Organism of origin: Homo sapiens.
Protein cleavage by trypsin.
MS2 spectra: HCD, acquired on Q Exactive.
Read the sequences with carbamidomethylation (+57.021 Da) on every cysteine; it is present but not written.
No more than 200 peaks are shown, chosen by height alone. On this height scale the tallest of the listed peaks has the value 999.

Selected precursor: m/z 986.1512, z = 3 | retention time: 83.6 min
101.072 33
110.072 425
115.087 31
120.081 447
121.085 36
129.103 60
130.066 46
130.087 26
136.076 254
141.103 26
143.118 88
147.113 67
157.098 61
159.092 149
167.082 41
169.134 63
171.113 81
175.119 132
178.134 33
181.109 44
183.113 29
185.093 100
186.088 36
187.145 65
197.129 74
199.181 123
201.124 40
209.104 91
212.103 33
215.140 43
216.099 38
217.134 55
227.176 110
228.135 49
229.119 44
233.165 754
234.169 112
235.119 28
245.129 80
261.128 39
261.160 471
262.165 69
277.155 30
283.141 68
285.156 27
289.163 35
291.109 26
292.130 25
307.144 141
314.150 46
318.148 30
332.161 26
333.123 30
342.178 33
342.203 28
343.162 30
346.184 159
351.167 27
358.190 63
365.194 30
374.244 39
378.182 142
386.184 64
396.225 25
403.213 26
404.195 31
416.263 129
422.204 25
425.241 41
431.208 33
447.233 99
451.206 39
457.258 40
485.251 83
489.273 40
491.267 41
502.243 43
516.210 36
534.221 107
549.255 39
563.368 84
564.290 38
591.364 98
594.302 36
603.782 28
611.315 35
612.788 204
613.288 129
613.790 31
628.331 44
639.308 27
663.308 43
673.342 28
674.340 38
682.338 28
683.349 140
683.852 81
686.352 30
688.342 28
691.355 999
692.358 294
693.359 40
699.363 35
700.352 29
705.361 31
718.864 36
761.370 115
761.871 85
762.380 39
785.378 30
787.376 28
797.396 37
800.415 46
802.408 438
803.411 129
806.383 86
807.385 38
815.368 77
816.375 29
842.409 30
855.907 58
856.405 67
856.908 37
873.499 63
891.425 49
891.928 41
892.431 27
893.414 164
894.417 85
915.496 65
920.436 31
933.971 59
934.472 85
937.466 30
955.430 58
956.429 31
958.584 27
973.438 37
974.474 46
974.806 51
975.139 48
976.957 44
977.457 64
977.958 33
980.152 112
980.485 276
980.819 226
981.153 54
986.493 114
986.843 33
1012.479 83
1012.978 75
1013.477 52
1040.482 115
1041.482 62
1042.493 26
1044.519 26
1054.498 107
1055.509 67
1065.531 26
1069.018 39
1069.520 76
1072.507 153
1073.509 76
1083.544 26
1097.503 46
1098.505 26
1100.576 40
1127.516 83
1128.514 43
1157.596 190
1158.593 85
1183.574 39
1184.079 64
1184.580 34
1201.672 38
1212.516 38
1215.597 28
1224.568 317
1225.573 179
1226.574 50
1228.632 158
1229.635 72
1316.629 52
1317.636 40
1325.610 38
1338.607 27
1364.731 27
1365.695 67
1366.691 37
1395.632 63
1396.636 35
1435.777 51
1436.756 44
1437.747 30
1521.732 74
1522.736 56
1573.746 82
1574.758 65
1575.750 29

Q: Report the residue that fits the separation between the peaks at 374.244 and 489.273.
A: A residue mass of 115.027, that of aspartate (D), matches the observed gap of 115.029.

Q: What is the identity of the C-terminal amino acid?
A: It is arginine (R).

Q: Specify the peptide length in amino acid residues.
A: 27 residues long.

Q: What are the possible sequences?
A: FIIDNTK[GG]GQM[Oxidation]LGLGNPSFSDPFTGGGR
Confidence: 99%

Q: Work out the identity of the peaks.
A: 691.355 y7 | 233.165 a2 | 261.160 b2 | 120.081 imm F | 1224.568 y12 | 692.358 y7 isotope | 980.485 p-H2O+++ isotope | 980.819 p-H2O+++ 2nd isotope | 612.788 y12++ | 1225.573 y12 isotope | 893.414 y9 | 346.184 y4 | 175.119 y1 | 613.288 y12++ isotope | 199.181 internal-II-CO | 1040.482 y10 | 234.169 a2 isotope | 980.152 p-H2O+++ | 227.176 internal-II | 534.221 internal-PSFSD | 185.093 internal-PS | 447.233 y5 | 143.118 internal-LG-CO | 806.383 y8 | 894.417 y9 isotope | 1127.516 y11 | 171.113 internal-LG | 245.129 internal-PF | 262.165 b2 isotope | 977.457 y19++ | 1395.632 y14 | 1041.482 y10 isotope | 157.098 internal-PS-CO | 217.134 internal-PF-CO | 981.153 p-H2O+++ 3rd isotope | 1226.574 y12 2nd isotope | 228.135 internal-GLG | 314.150 internal-PSF-H2O | 229.119 internal-ID | 1128.514 y11 isotope | 167.082 internal-PS-H2O | 201.124 internal-ID-CO | 693.359 y7 2nd isotope | 489.273 b4 | 374.244 b3 | 261.128 internal-M[Oxidation]L | 807.385 y8 isotope | 216.099 internal-NT | 594.302 y6 | 186.088 internal-GQ | 121.085 imm F isotope | 289.163 y3 | 1396.636 y14 isotope | 212.103 internal-NP | 101.072 imm Q | 342.178 internal-GLGN | 977.958 y19++ isotope | 613.790 y12++ 2nd isotope | 343.162 internal-IDN | 686.352 b6-H2O | 333.123 internal-GQM[Oxidation] | 318.148 internal-M[Oxidation]LG | 603.782 y12-H2O++ | 673.342 y7-H2O | 342.203 internal-IID | 285.156 internal-LGN | 1338.607 y13 | 1042.493 y10 2nd isotope | 332.161 internal-PSF